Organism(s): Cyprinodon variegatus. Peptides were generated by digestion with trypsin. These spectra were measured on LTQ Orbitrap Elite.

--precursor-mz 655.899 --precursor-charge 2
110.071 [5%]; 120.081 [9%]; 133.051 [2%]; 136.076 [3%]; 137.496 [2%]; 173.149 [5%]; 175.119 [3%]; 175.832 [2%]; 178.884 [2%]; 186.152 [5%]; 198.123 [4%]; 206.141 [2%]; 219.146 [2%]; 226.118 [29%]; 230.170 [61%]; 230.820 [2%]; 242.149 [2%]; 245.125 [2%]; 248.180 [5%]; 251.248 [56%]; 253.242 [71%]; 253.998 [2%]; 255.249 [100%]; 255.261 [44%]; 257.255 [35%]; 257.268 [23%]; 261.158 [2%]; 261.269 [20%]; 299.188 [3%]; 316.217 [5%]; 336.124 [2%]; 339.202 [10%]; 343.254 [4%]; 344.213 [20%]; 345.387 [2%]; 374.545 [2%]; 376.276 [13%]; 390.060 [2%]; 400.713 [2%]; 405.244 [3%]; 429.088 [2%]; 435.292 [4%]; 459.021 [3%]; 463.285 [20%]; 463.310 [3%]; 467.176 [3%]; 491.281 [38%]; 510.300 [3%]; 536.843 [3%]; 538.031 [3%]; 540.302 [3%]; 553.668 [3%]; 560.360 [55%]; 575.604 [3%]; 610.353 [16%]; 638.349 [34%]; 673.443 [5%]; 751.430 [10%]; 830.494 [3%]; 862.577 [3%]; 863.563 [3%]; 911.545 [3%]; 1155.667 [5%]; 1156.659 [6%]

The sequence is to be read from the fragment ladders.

The 2+ precursor ion, m/z 655.899, has neutral mass 1309.783 Da.

y series, C-terminal residue first, counted from water plus a proton (19.018):
y1 376.276: +357.258 = K(+229.16)
y2 463.310: +87.034 = S
y3 560.360: +97.050 = P
y4 673.443: +113.083 = L/I
From the final y ion to the full peptide (MH+): 637.35 = residues not identified by this step

b-ion ladder, read starting at the N-terminus, from a single proton (1.007):
b1 344.213: +343.206 = N with the terminal +229.16
b2 491.281: +147.068 = F
b3 638.349: +147.068 = F
b4 751.430: +113.081 = L/I
What is left from the last b ion to MH+ less water: 541.35 = residues not identified by this step

Match: [TMT6plex]-NFFLPSK[TMT6plex], calculated mass 1309.780 Da. The steps do not tell L from I, so the letters chosen there are not shown by the ladders.

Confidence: 0.98
Peak assignments: 376.276 [y1+]; 463.310 [y2+]; 560.360 [y3+]; 673.443 [y4+]; 344.213 [b1+]; 491.281 [b2+]; 638.349 [b3+]; 751.430 [b4+]; 316.217 [a1+]; 463.285 [a2+]; 610.353 [a3+]; 120.081 [Imm-F]; 230.170 [intact tag]